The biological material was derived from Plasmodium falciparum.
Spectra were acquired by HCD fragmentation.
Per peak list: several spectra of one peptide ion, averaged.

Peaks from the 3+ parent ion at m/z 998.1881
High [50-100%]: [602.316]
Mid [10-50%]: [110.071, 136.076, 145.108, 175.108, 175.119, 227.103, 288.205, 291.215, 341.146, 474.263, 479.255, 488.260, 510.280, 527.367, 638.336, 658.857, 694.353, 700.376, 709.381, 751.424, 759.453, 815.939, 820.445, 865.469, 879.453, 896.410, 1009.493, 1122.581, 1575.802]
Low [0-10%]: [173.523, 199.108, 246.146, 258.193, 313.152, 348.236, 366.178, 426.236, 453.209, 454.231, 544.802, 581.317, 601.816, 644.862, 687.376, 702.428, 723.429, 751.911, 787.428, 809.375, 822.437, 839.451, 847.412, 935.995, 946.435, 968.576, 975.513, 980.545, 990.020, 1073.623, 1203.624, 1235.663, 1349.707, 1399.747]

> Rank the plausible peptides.
(itraq4)-LHDAGLSHLDLTPENILISDNYELR
Certainty: 0.99

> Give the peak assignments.
- immonium H, 110.071
- immonium Y, 136.076
- whole tag, 145.108
- y(1), 175.119
- internal TP, 199.108
- internal PE, 227.103
- b(1), 258.193
- y(2), 288.205
- internal PEN, 341.146
- internal HLD, 366.178
- internal SHLD, 453.209
- internal PENI, 454.231
- b(8)-H2O^2, 479.255
- b(8)^2, 488.260
- b(3), 510.280
- b(9)^2, 544.802
- b(4), 581.317
- b(10)^2, 602.316
- b(5), 638.336
- b(11)^2, 658.857
- y(5), 694.353
- b(12)-H2O^2, 700.376
- b(12)^2, 709.381
- a(6), 723.429
- b(6), 751.424
- y(6), 809.375
- b(7)-H2O, 820.445
- b(14)^2, 822.437
- b(15)^2, 879.453
- y(7), 896.410
- b(16)^2, 935.995
- b(8), 975.513
- y(8), 1009.493
- y(9), 1122.581
- b(10), 1203.624
- y(10), 1235.663
- y(11), 1349.707
- b(12)-H2O, 1399.747
- y(13), 1575.802

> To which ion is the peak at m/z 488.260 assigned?
m/z 488.260 corresponds to b(8)^2, i.e. the first 8 residues (LHDAGLSH), charge 2+.

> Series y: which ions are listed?
y1, y2, y5, y6, y7, y8, y9, y10, y11 and y13.